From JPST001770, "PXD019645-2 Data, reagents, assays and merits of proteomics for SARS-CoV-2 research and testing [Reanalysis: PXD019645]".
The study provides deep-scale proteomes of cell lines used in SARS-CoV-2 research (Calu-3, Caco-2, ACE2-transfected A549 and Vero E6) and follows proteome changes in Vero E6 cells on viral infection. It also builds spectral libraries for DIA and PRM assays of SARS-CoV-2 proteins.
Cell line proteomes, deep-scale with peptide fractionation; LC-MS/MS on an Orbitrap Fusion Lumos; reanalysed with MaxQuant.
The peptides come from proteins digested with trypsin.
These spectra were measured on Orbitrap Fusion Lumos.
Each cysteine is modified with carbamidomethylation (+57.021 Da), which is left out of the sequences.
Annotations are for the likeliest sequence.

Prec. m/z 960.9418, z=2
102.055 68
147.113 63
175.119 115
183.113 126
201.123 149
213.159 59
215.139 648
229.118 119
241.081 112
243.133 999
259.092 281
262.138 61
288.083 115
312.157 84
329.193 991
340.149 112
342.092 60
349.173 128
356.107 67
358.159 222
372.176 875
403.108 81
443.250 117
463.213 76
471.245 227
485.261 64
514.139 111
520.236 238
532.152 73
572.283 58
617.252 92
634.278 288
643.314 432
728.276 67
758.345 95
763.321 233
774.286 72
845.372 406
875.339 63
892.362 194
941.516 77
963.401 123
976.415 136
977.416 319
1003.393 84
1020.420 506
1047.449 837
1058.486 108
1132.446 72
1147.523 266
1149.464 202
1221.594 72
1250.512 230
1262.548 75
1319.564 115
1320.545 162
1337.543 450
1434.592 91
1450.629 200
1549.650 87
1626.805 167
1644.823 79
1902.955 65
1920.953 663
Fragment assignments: y1 +K at 147.113; y2 +D at 262.138; y3 +S at 349.173; y4 +N at 463.213; y5 +G at 520.236; y6 +N at 634.278; y7 +E at 763.321; y8 +E at 892.362; y9 +A at 963.401; y10 +G at 1020.420; y11 +E at 1149.464; y12 +T at 1250.512; y13 +S at 1337.543; y14 +L at 1450.629; b2 +LE at 243.133; b3 +E at 372.176; b4 +V at 471.245; y6-17 at 617.252; y8-17 at 875.339; y10-17 at 1003.393; y11-17 at 1132.446; a2 at 215.139; a4 at 443.250; int. LS-18 at 183.113; int. LS at 201.123; int. VL at 213.159; int. EV at 229.118; int. EE-18 at 241.081; int. EE at 259.092; int. EEV-18 at 340.149; int. EEV at 358.159; Imm-E at 102.055
Possible identities:
1. LEEVLSTEGAEENGNSDK | high
PTMs: none
Molecular formula: C77H125N21O36
Error: +4.9 ppm
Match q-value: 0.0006
Residues the ladder does not order: L1-E2